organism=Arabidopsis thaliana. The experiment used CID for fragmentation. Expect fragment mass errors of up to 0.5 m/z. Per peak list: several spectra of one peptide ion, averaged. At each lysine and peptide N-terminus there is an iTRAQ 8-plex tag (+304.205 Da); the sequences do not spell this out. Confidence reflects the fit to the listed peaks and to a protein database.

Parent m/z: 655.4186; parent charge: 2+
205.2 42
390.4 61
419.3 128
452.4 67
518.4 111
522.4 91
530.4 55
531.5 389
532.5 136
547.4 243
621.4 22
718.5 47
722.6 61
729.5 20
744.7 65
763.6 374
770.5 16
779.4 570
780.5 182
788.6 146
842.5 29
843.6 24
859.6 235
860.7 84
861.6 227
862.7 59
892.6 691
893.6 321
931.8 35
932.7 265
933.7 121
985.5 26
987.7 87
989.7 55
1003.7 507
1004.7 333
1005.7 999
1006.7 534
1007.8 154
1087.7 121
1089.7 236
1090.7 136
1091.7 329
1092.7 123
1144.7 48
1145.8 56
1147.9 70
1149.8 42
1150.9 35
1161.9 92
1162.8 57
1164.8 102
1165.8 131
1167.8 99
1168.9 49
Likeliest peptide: LIGEAAK (fairly high)
Elemental formula: C45[13C]14H104N14[15N]2O16
Calculated mass: 1308.8227 Da
Matched intensity: 32%
Order not fixed by the main ion series: E4-A5
Annotated peaks:
205.2 42 unknown
390.4 61 a1
419.3 128 unknown
452.4 67 unknown
518.4 111 unknown
522.4 91 y2
530.4 55 unknown
531.5 389 b2
532.5 136 b2 13C
547.4 243 unknown
621.4 22 unknown
718.5 47 unknown
722.6 61 y4
729.5 20 unknown
744.7 65 unknown
763.6 374 unknown
770.5 16 b5-H2O
779.4 570 y5
780.5 182 y5 13C
788.6 146 b5
842.5 29 b6-NH3
843.6 24 unknown
859.6 235 b6
860.7 84 b6 13C
861.6 227 unknown
862.7 59 unknown
892.6 691 y6
893.6 321 y6 13C
931.8 35 unknown
932.7 265 unknown
933.7 121 unknown
985.5 26 unknown
987.7 87 unknown
989.7 55 unknown
1003.7 507 unknown
1004.7 333 unknown
1005.7 999 unknown
1006.7 534 unknown
1007.8 154 unknown
1087.7 121 unknown
1089.7 236 unknown
1090.7 136 unknown
1091.7 329 unknown
1092.7 123 unknown
1144.7 48 unknown
1145.8 56 unknown
1147.9 70 unknown
1149.8 42 unknown
1150.9 35 unknown
1161.9 92 unknown
1162.8 57 unknown
1164.8 102 unknown
1165.8 131 unknown
1167.8 99 unknown
1168.9 49 unknown